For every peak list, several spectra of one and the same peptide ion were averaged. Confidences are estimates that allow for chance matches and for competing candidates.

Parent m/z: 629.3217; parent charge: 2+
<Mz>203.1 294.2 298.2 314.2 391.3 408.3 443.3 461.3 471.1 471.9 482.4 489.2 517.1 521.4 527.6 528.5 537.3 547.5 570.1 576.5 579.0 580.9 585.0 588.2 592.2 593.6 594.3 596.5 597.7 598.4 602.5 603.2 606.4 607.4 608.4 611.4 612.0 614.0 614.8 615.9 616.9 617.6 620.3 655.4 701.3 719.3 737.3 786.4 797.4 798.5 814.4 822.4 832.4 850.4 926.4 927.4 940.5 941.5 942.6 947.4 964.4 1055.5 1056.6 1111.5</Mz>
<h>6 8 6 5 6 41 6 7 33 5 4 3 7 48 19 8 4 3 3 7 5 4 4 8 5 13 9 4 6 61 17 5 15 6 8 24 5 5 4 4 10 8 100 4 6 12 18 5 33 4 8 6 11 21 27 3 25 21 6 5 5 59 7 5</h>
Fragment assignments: 294.2 is y2 | 408.3 is y3 | 521.4 is y4 | 797.4 is y6 | 926.4 is y7 | 1055.5 is y8 | 203.1 is b2 | 461.3 is b4 | 737.3 is b6 | 850.4 is b7 | 964.4 is b8 | 1111.5 is b9 | 314.2 is b3-H2O | 443.3 is b4-H2O | 719.3 is b6-H2O | 832.4 is b7-H2O | 947.4 is b8-NH3 | 822.4 is a7 | 620.3 is precursor-H2O++ | 798.5 is y6 isotope | 927.4 is y7 isotope | 1056.6 is y8 isotope
Top candidate: TTEEYIINFK, probability 99%
Modifications: none | Molecular formula: C58H88N12O19 | Calculated mass: 1256.6289 Da | Share of listed intensity explained: 51% | Backbone bonds with an ion: 7 of 9 | Protein: Protein sey1 (sey1, Q9UTE0) | Organism: Schizosaccharomyces pombe | Order taken from the database: Y5-I6

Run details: The origin of the sample is Schizosaccharomyces pombe. Fragmentation = CID. Expect fragment mass errors of up to 0.5 m/z.